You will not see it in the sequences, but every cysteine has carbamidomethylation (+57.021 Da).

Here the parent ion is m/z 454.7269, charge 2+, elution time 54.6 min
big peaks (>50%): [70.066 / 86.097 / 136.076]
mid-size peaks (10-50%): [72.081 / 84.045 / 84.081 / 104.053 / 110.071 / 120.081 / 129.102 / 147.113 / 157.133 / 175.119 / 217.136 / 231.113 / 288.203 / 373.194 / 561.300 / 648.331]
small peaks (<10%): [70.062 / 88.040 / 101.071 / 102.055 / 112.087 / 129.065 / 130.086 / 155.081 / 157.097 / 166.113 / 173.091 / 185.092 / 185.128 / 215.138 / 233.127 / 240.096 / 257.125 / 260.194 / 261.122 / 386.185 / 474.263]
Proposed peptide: YPSSGELR [0.99]
PTMs: none | Theoretical neutral mass: 907.4399 Da | Matched intensity: 61%
Peak identities: imm P 70.066, imm E-H2O 84.045, imm L/I 86.097, imm E 102.055, imm R-NH3 112.087, imm Y 136.076, PS-CO internal 157.097, y1+ 175.119, PS internal 185.092, a2+ 233.127, b2+ 261.122, y2+ 288.203, y7++ 373.194, y4+ 474.263, y5+ 561.300, y6+ 648.331

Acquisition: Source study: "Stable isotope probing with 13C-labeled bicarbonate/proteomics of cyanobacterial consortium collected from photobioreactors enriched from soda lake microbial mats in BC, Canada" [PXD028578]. The sample: organism: cyanobacterial consortium (Candidatus Phormidium alkaliphilum with heterotrophic bacteria); material: cell pellet; treatment: 13C-bicarbonate (2% 13C); setting: stirred photobioreactor, 16:8 h light:dark. Proteins were proteolysed with trypsin. Which instrument and fragmentation? Q Exactive and HCD.